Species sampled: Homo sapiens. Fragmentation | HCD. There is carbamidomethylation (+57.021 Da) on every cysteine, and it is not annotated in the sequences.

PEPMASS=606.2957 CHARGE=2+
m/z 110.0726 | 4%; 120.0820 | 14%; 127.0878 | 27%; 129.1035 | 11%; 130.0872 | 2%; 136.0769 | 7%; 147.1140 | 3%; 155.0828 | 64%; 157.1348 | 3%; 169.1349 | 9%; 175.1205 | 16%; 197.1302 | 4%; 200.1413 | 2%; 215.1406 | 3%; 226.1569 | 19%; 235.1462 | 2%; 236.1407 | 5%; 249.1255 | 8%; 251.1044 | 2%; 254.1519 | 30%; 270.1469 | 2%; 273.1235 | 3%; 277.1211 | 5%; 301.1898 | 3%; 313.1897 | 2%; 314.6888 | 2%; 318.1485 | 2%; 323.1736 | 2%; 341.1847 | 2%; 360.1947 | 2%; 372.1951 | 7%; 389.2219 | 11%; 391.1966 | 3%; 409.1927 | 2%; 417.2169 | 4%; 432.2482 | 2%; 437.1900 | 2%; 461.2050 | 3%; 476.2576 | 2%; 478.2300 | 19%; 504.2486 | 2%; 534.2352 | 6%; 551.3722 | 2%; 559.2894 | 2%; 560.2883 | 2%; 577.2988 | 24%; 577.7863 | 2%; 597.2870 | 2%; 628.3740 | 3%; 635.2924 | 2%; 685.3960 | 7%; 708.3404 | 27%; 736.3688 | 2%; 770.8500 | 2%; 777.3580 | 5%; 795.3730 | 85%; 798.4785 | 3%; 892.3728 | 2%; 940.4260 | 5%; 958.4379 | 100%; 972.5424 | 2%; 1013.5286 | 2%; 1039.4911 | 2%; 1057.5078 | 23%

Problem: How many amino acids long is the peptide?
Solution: Number of residues: 11.

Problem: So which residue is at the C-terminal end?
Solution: Arginine (R)

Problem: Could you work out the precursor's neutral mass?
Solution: With 1.00728 as the proton mass, (m/z − 1.00728) × 2 = 1210.577 Da.

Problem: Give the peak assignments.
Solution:
m/z 175.1205: y1
m/z 391.1966: y3
m/z 478.2300: y4
m/z 577.2988: y5
m/z 708.3404: y6
m/z 795.3730: y7
m/z 958.4379: y8
m/z 1057.5078: y9
m/z 577.7863: y10^2
m/z 155.0828: b2
m/z 254.1519: b3
m/z 417.2169: b4
m/z 504.2486: b5
m/z 635.2924: b6
m/z 273.1235: y2-NH3
m/z 461.2050: y4-NH3
m/z 559.2894: y5-H2O
m/z 777.3580: y7-H2O
m/z 940.4260: y8-H2O
m/z 1039.4911: y9-H2O
m/z 236.1407: b3-H2O
m/z 127.0878: a2
m/z 226.1569: a3
m/z 389.2219: a4
m/z 476.2576: a5
m/z 597.2870: precursor-H2O^2
m/z 169.1349: int. PV-CO
m/z 197.1302: int. PV
m/z 251.1044: int. YS
m/z 318.1485: int. SMV
m/z 360.1947: int. PVY
m/z 136.0769: Imm-Y

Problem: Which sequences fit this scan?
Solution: GPVYSMVSTDR (confident, 99%)

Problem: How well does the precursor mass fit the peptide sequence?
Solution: Since the calculated m/z is 606.2899, the error works out to +9.6 ppm.

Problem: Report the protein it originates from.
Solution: THO complex subunit 6 (THOC6, Q86W42), residues 77 to 87.